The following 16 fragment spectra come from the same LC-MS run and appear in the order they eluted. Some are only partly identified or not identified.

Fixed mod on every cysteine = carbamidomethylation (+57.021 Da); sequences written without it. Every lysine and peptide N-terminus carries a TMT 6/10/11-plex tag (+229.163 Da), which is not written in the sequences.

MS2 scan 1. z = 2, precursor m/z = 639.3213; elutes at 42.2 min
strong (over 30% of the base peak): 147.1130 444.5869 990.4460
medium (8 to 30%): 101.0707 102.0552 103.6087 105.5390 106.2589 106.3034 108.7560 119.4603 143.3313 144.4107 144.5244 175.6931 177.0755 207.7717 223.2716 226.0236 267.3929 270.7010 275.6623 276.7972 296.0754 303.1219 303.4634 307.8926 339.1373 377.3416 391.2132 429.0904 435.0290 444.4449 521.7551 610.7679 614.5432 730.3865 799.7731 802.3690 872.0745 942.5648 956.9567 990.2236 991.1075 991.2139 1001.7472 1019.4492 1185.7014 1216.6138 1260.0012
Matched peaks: no ion series assigned
Peptide call: unassigned
Observed mass: 1276.628 Da

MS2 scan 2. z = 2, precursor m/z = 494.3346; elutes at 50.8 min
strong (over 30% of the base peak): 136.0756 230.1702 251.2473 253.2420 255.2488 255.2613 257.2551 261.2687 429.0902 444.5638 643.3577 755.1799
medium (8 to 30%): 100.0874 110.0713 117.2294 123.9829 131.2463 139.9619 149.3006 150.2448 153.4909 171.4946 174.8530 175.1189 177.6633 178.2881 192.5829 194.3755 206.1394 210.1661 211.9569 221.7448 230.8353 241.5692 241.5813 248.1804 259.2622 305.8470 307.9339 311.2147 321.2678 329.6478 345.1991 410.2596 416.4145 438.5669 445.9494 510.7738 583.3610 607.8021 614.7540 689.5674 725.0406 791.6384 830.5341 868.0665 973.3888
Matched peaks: no ion series assigned
Peptide call: unknown
Observed mass: 986.655 Da

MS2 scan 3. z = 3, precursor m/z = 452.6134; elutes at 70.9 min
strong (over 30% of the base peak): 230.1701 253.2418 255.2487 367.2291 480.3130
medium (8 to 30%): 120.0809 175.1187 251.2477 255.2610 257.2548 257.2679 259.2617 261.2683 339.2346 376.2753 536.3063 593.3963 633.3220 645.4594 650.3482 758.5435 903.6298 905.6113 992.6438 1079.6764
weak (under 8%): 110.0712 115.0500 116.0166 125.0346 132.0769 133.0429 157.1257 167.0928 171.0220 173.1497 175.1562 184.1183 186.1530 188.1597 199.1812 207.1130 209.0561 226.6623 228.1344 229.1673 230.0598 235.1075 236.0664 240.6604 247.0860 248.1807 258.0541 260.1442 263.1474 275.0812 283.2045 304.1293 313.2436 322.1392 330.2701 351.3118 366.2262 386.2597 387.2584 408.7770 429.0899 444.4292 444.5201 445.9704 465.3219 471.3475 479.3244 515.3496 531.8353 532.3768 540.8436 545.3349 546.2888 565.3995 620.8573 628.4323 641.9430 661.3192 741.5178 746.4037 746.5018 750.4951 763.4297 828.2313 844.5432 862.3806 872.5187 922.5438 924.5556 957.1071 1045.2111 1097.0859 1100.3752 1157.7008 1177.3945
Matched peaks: 110.0712 [Imm-H], 133.0429 [Imm-C(cam)], 184.1183 [b(1)++], 230.1701 [cleaved tag], 240.6604 [b(2)++], 260.1442 [y(2)-NH3++], 339.2346 [a(1)], 367.2291 [b(1)], 376.2753 [y(1)], 480.3130 [b(2)], 536.3063 [y(2)], 565.3995 [a(3)], 593.3963 [b(3)], 633.3220 [y(3)-NH3], 650.3482 [y(3)], 746.4037 [y(4)-NH3], 763.4297 [y(4)]
Peptide call: HILLNCK
P(correct): 75%
Not ruled out: none
Observed mass: 1354.818 Da

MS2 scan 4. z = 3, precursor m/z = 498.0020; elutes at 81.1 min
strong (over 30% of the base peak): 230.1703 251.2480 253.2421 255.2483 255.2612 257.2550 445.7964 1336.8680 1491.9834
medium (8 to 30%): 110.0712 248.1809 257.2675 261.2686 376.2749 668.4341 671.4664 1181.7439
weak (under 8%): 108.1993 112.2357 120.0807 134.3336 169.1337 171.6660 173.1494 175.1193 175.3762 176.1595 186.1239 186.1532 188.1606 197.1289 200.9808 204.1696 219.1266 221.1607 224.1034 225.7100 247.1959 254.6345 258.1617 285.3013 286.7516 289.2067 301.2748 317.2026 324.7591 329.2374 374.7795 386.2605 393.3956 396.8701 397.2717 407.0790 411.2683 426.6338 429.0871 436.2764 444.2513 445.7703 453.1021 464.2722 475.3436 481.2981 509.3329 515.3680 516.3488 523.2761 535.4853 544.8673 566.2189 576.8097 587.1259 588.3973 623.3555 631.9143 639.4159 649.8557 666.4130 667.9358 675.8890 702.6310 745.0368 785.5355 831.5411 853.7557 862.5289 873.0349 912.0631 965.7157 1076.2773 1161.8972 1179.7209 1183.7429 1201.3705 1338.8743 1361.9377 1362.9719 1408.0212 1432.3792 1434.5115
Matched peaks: 120.0807 [Imm-F], 230.1703 [cleaved tag], 289.2067 [a(1)], 317.2026 [b(1)], 376.2749 [y(1)], 411.2683 [b(3)++], 436.2764 [a(2)], 464.2722 [b(2)], 475.3436 [y(2)], 509.3329 [b(5)++], 588.3973 [y(6)++], 671.4664 [y(4)], 1491.9834 [precursor]
Peptide call: SFKPVVK
P(correct): 55%
Not ruled out: none
Observed mass: 1490.984 Da

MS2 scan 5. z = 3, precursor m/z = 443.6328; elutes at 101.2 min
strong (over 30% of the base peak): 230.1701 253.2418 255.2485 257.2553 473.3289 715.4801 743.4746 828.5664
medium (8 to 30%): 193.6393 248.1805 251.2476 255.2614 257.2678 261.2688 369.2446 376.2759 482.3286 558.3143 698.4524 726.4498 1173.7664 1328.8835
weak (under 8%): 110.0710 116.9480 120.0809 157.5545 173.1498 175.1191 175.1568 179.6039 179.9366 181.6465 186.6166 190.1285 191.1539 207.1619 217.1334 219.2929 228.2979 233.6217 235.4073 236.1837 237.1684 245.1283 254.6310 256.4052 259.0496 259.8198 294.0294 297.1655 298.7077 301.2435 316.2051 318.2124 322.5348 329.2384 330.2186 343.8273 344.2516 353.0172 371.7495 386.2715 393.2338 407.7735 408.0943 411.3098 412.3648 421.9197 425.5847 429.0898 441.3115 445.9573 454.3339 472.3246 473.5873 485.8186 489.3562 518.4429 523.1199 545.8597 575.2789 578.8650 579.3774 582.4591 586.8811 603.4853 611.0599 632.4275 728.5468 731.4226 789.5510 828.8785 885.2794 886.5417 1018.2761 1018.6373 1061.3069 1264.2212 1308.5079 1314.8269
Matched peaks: 120.0809 [Imm-F], 193.6393 [b(1)++], 230.1701 [cleaved tag], 237.1684 [y(2)++], 298.7077 [b(3)++], 376.2759 [y(1)], 386.2715 [b(1)], 473.3289 [y(2)], 482.3286 [b(2)-NH3], 579.3774 [b(3)-NH3], 715.4801 [a(4)], 726.4498 [b(4)-NH3], 743.4746 [b(4)], 1328.8835 [precursor]
Peptide call: RLPFIPK
P(correct): 30%
Not ruled out: none
Observed mass: 1327.877 Da

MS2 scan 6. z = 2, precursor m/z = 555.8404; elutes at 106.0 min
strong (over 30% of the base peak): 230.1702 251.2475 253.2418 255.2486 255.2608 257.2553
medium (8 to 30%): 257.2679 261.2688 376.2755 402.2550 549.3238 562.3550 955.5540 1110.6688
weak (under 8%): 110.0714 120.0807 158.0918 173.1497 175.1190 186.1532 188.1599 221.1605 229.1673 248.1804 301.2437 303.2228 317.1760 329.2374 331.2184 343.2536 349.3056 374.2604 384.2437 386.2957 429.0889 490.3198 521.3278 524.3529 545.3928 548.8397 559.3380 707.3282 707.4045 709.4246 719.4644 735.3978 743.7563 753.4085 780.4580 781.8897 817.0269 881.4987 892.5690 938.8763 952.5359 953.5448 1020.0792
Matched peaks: no ion series assigned
Peptide call: unidentified
Observed mass: 1109.666 Da

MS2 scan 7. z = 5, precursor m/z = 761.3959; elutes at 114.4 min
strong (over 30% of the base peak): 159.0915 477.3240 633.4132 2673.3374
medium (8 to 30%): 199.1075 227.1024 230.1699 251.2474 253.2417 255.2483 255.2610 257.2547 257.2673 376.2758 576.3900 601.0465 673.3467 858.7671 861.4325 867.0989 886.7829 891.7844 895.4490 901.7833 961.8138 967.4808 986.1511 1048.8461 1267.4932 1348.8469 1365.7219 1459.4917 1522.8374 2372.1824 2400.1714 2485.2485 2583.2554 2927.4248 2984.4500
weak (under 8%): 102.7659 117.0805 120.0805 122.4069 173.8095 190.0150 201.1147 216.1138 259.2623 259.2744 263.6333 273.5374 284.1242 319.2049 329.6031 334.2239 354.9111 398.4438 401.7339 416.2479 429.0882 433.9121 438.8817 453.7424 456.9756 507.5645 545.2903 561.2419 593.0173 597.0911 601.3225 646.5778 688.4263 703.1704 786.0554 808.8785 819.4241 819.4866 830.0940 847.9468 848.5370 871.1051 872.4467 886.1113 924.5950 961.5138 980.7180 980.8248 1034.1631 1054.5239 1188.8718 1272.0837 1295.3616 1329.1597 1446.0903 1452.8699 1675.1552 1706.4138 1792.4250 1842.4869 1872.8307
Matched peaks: 159.0915 [Imm-W], 230.1699 [cleaved tag], 284.1242 [internal-PEG], 376.2758 [y(1)], 401.7339 [y(5)-NH3++], 477.3240 [y(2)], 576.3900 [y(3)], 633.4132 [y(4)], 673.3467 [b(8)-NH3++], 819.4866 [y(5)], 2372.1824 [a(18)], 2400.1714 [b(18)], 2583.2554 [b(20)-NH3], 2927.4248 [b(23)], 2984.4500 [b(24)]
Peptide call: RDYWENIRPASGRPQCPSLSTPEGWGVTK
P(correct): 90%
Not ruled out: none
Observed mass: 3801.943 Da; Order not shown by the fragments: R1-S18, L19-E23

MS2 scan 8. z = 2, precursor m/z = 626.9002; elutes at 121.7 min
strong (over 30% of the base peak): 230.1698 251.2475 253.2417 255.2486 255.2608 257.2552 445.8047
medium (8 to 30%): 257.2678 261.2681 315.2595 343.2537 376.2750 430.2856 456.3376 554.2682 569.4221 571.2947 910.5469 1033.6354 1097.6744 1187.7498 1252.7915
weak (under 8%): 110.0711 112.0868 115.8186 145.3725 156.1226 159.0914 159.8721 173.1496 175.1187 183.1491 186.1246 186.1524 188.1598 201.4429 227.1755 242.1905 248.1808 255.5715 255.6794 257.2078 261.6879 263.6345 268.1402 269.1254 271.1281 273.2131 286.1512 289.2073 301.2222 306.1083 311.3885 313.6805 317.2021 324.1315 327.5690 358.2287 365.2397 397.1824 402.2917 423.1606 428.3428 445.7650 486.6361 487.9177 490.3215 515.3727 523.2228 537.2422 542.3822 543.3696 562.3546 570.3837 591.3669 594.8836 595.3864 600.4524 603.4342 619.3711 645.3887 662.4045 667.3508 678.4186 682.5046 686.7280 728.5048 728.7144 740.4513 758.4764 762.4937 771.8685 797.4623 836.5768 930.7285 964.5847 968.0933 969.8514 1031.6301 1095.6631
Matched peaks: 112.0868 [Imm-R-NH3], 175.1187 [y(1)], 230.1698 [cleaved tag], 286.1512 [y(5)++], 315.2595 [a(1)], 343.2537 [b(1)], 428.3428 [a(2)], 456.3376 [b(2)], 554.2682 [y(5)-NH3], 569.4221 [b(3)], 571.2947 [y(5)], 667.3508 [y(6)-NH3], 682.5046 [b(4)], 797.4623 [y(7)], 836.5768 [b(6)], 910.5469 [y(8)], 1252.7915 [precursor]
Peptide call: LLLLPGNQR
P(correct): 75%
Not ruled out: none
Observed mass: 1251.786 Da

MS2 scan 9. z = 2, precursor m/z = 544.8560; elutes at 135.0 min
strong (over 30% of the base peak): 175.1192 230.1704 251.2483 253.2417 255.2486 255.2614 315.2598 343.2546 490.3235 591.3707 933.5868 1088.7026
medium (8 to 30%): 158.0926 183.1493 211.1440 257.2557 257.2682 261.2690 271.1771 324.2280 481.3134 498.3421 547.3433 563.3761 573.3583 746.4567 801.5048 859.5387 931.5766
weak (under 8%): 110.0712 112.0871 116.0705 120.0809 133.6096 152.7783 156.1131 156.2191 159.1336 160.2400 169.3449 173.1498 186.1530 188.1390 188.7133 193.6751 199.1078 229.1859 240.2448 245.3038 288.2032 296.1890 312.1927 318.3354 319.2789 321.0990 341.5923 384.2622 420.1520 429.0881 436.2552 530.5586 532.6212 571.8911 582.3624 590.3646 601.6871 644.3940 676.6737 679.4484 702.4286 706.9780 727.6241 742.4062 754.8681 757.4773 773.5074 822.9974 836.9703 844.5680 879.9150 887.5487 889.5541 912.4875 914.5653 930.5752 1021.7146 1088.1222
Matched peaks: 112.0871 [Imm-R-NH3], 120.0809 [Imm-F], 158.0926 [y(1)-NH3], 175.1192 [y(1)], 230.1704 [cleaved tag], 271.1771 [y(2)-NH3], 288.2032 [y(2)], 312.1927 [internal-TPL], 315.2598 [a(1)], 324.2280 [internal-PLL], 343.2546 [b(1)], 384.2622 [y(3)-NH3], 481.3134 [y(4)-NH3], 490.3235 [b(2)], 498.3421 [y(4)], 563.3761 [a(3)], 573.3583 [b(3)-H2O], 582.3624 [y(5)-NH3], 591.3707 [b(3)], 746.4567 [y(6)], 773.5074 [a(5)], 801.5048 [b(5)], 1088.7026 [precursor]
Peptide call: IFTPLLR
P(correct): 45%
Not ruled out: none
Observed mass: 1087.697 Da

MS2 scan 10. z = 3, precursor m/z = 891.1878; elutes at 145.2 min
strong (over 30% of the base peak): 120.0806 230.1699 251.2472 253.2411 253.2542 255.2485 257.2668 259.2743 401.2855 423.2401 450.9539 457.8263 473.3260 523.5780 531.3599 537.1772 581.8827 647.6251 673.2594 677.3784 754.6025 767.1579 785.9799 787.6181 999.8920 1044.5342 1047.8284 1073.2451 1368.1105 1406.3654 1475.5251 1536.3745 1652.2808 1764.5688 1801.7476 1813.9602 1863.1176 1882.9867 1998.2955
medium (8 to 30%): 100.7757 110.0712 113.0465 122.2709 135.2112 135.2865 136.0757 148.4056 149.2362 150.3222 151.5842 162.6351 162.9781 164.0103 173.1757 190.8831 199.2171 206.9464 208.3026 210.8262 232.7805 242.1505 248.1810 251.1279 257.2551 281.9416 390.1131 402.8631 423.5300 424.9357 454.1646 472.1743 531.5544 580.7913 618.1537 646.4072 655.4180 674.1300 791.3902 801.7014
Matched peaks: 120.0806 [Imm-F], 136.0757 [Imm-Y], 230.1699 [cleaved tag], 401.2855 [b(3)++], 457.8263 [b(4)++], 473.3260 [y(2)], 531.3599 [b(5)++], 581.8827 [b(6)++], 646.4072 [b(7)-H2O++], 655.4180 [b(7)++]
Peptide call: KTLLFTFNVPGYGNTSPK
P(correct): 55%
Not ruled out: none
Observed mass: 2670.542 Da

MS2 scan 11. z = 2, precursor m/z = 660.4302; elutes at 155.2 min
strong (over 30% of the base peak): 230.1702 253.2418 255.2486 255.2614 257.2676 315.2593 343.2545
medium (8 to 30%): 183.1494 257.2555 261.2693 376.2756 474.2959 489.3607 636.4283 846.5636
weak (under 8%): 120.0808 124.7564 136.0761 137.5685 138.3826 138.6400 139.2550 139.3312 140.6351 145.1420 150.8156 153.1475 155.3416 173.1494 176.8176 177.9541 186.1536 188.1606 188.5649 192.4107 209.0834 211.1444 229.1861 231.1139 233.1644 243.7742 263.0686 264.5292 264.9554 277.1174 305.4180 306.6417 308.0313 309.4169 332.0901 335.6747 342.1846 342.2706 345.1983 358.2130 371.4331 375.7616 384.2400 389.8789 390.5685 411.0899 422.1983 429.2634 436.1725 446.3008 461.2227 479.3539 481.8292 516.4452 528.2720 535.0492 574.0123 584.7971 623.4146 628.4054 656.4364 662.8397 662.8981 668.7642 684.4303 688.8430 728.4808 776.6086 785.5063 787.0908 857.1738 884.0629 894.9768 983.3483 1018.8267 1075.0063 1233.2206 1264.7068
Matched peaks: 120.0808 [Imm-F], 230.1702 [cleaved tag], 315.2593 [a(1)], 342.1846 [internal-MPI], 343.2545 [b(1)], 358.2130 [internal-PIF], 376.2756 [y(1)], 446.3008 [a(2)], 474.2959 [b(2)], 489.3607 [y(2)], 636.4283 [y(3)], 656.4364 [a(4)], 684.4303 [b(4)], 846.5636 [y(5)]
Peptide call: IMPIFLK
P(correct): 55%
Not ruled out: none
Observed mass: 1318.846 Da

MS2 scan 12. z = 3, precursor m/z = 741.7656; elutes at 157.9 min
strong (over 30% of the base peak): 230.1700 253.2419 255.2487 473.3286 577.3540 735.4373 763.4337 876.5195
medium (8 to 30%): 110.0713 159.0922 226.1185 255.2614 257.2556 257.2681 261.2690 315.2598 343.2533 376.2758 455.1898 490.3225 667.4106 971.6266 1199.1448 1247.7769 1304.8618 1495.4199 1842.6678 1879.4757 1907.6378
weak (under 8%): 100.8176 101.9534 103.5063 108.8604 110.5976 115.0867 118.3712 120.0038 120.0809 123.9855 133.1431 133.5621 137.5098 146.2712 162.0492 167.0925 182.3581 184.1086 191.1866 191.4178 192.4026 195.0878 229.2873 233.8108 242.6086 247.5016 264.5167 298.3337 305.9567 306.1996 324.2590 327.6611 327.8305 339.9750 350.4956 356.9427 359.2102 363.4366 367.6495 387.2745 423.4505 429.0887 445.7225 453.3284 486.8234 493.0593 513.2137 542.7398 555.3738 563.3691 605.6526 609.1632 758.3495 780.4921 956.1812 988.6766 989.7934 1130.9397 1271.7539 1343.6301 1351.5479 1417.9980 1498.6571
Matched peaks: 110.0713 [Imm-H], 120.0809 [Imm-F], 159.0922 [Imm-W], 230.1700 [cleaved tag], 315.2598 [a(1)], 343.2533 [b(1)], 376.2758 [y(1)], 455.1898 [internal-PQND], 473.3286 [y(2)], 490.3225 [b(2)], 577.3540 [b(3)], 667.4106 [y(4)], 735.4373 [a(4)], 763.4337 [b(4)], 780.4921 [y(5)], 876.5195 [b(5)]
Peptide call: IFSWIPQNDLLGHPK
P(correct): 90%
Not ruled out: none
Observed mass: 2222.275 Da; Order not shown by the fragments: P6-L10, G12-H13

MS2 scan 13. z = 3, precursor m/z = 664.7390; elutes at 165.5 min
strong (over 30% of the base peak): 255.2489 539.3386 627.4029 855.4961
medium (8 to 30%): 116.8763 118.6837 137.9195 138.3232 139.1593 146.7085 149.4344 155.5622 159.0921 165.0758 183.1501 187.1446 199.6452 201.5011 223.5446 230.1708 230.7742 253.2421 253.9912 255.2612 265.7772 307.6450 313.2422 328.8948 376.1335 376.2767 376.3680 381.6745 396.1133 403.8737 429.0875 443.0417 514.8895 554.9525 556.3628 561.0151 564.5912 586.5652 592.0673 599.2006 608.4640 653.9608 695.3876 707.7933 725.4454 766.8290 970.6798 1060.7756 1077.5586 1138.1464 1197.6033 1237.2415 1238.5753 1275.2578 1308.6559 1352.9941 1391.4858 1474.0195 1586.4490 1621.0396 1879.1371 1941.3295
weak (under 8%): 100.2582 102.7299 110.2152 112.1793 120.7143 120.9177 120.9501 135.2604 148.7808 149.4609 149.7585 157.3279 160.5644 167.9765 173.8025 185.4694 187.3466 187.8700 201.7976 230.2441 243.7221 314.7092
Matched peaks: 230.1708 [cleaved tag], 376.2767 [y(1)], 539.3386 [y(2)], 556.3628 [b(3)], 627.4029 [b(4)], 725.4454 [y(4)], 855.4961 [b(6)]
Peptide call: NVLAPMVVTISVYK
P(correct): 80%
Not ruled out: none
Observed mass: 1991.195 Da

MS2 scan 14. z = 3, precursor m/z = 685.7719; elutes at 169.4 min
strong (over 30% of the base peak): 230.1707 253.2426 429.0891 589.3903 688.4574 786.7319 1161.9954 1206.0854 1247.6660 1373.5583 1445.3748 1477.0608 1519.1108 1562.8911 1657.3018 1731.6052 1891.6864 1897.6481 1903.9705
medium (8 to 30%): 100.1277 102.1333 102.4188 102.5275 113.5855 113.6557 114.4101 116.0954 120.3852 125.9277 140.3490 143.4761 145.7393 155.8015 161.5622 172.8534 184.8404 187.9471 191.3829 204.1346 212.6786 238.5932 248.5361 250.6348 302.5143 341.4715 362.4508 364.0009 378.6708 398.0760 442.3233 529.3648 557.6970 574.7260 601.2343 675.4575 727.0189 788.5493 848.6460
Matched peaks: 230.1707 [cleaved tag], 442.3233 [b(2)], 589.3903 [b(3)], 675.4575 [y(4)], 688.4574 [b(4)], 788.5493 [y(5)]
Peptide call: LVFVPGQSIPLTVVK
P(correct): 65%
Not ruled out: none
Observed mass: 2054.294 Da

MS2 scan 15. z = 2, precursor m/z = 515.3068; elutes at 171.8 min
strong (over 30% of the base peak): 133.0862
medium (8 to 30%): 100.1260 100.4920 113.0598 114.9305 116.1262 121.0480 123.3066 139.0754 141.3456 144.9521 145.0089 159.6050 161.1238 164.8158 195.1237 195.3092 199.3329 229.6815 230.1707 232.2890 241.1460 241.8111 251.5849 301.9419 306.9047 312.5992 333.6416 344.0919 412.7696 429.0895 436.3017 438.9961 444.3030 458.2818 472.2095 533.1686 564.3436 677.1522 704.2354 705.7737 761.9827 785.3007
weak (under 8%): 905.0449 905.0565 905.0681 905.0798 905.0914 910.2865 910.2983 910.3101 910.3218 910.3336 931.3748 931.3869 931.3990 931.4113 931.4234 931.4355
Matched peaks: no ion series assigned
Peptide call: no confident match
Observed mass: 1028.599 Da

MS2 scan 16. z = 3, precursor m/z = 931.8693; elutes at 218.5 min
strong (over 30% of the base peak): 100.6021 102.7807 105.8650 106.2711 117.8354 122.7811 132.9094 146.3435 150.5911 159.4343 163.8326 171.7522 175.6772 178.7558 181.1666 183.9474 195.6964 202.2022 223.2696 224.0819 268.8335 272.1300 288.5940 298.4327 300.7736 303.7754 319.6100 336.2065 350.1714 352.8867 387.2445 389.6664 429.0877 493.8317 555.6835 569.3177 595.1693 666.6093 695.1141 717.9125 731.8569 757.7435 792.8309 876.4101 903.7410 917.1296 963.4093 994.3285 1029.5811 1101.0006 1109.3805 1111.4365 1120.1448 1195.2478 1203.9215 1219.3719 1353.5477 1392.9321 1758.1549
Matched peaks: no ion series assigned
Peptide call: not identified
Observed mass: 2792.586 Da

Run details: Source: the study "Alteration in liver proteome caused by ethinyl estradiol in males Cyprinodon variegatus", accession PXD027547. The sample was taken from Cyprinodon variegatus. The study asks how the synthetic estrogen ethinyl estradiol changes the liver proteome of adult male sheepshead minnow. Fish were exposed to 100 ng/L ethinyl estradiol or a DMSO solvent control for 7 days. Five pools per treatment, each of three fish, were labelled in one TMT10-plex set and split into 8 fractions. The sample: run type: fraction series; material: liver; sex: male; TMT mix: 5 ethinyl estradiol 100 ng/L pools and 5 solvent control (DMSO) pools; time: 7 days exposure. Proteins were subjected to digestion with trypsin. Instrument for these spectra: LTQ Orbitrap Elite.